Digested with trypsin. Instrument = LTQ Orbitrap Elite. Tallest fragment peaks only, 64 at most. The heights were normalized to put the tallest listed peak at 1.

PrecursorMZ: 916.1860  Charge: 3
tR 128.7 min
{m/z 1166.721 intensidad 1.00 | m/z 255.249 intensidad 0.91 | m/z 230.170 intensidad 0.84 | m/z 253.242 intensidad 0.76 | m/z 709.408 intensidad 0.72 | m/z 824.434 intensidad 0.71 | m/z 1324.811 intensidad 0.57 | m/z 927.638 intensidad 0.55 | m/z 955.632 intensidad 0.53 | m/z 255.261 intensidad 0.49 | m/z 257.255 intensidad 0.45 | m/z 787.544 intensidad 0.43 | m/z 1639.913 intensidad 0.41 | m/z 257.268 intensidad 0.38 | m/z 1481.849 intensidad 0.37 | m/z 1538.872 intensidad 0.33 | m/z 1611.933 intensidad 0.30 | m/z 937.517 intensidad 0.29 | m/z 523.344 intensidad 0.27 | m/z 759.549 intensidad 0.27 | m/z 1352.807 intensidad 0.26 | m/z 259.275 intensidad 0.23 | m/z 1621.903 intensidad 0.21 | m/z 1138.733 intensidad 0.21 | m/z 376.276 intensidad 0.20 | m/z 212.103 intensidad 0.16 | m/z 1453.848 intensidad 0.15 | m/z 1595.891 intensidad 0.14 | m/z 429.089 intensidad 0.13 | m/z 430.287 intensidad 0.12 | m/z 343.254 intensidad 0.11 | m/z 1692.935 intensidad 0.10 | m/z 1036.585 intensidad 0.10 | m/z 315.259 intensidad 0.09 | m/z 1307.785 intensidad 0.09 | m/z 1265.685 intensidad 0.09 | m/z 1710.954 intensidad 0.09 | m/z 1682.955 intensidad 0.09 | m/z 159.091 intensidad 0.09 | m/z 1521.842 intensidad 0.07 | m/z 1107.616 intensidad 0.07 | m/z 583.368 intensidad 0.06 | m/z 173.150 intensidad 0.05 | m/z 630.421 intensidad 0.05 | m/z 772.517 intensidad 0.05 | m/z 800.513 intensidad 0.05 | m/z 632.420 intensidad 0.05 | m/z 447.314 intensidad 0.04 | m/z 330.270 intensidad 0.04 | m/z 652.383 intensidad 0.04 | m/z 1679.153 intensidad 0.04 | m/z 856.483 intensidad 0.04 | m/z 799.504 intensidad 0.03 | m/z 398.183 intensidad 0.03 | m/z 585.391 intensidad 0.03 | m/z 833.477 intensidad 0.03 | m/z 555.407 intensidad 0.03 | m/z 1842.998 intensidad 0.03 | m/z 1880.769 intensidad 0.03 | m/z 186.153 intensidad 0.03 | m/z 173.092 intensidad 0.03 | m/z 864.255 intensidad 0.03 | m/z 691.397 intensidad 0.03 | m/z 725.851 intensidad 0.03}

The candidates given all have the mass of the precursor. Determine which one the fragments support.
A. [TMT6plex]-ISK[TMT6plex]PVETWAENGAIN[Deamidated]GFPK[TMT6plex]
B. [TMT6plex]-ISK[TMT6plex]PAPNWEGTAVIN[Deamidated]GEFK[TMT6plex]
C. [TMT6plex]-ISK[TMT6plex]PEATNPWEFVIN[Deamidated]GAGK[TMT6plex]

B ([TMT6plex]-ISK[TMT6plex]PAPNWEGTAVIN[Deamidated]GEFK[TMT6plex]).

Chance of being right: 0.99
Matched peaks: {"imm. W": 159.091, "TA internal": 173.092, "PN internal": 212.103, "cleaved tag": 230.170, "a(1)": 315.259, "b(1)": 343.254, "y(1)": 376.276, "PNW internal": 398.183, "b(2)": 430.287, "y(2)": 523.344, "y(3)": 652.383, "y(4)-H2O": 691.397, "y(4)": 709.408, "a(3)": 759.549, "b(3)": 787.544, "y(5)": 824.434, "a(5)": 927.638, "y(6)": 937.517, "b(5)": 955.632, "y(7)": 1036.585, "y(8)": 1107.616, "a(7)": 1138.733, "b(7)": 1166.721, "y(10)": 1265.685, "a(8)": 1324.811, "b(8)": 1352.807, "a(9)": 1453.848, "b(9)": 1481.849, "b(10)-NH3": 1521.842, "b(10)": 1538.872, "a(11)": 1611.933, "b(11)-H2O": 1621.903, "b(11)": 1639.913, "a(12)": 1682.955, "b(12)-H2O": 1692.935, "b(12)": 1710.954}